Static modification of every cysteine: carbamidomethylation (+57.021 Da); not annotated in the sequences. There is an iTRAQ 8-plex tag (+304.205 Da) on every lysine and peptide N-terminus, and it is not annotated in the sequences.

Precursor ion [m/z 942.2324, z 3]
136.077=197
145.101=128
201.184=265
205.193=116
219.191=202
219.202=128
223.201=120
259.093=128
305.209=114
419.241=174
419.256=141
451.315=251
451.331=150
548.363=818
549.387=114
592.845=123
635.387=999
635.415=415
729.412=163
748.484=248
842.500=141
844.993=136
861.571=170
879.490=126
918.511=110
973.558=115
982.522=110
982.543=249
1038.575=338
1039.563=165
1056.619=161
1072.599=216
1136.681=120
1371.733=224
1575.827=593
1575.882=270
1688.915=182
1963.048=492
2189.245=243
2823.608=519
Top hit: GFKDQIYDIFQLLPSK - 98%
Mods: only the fixed ones | Error: +16.0 ppm | Share of listed intensity explained: 27% | Neutral mass: 2823.675 Da | Order not fixed by the main ion series: G1-D4, I6-D8, P14-S15
Annotation:
mz,ion
136.077,imm. Y
451.315,y1
592.845,b5^2
635.415,y3
748.484,y4
844.993,b9^2
861.571,y5
918.511,b10^2
982.543,b11^2
1056.619,b4
1136.681,y7
1575.882,b8
1688.915,b9

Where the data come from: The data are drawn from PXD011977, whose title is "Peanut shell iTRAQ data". This one is from Arachis hypogaea. Proteomic identification and quantitation of peanut shells under different treatment conditions. Samples were iTRAQ-labelled, pooled into two multiplexed sets, and each set was separated into high-pH reversed-phase fractions analysed by LC-MS/MS. Conditions of this sample: run type: fraction series; material: shell; extract: high-pH reversed-phase peptide fraction; itraq channels: mixed treatment conditions. The sample was digested using trypsin. Analysis was carried out on TripleTOF 5600.